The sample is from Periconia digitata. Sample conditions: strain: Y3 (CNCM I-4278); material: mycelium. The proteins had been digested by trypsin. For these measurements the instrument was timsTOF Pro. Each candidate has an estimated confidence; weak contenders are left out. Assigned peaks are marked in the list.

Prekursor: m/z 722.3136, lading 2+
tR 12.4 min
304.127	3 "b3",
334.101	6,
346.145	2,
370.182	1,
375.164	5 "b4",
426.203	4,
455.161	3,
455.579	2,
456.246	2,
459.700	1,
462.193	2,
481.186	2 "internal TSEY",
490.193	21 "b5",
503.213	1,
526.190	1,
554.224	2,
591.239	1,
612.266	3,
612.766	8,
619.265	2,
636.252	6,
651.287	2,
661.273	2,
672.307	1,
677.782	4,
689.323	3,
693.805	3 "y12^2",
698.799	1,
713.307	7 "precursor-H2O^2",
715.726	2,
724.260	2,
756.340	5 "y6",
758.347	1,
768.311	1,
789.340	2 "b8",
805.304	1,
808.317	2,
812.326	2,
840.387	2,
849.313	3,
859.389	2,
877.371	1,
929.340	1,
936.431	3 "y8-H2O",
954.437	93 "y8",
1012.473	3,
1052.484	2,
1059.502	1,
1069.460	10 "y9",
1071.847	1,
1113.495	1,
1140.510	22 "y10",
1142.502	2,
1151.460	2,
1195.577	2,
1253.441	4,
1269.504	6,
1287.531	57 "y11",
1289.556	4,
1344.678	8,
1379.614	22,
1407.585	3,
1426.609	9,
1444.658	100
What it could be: {"GVM[+15.9949]ADPTTSEYEK": "confident, 99%"}
Intensity explained: 48% | Bond coverage: 7 of 12 | Source protein: Heat shock protein 60 (PDIGIT_LOCUS6736, A0A9W4UG47) | Location: 382-394 | Protein's organism: Periconia digitata | Order not shown by the fragments: P6-T7, S9-K13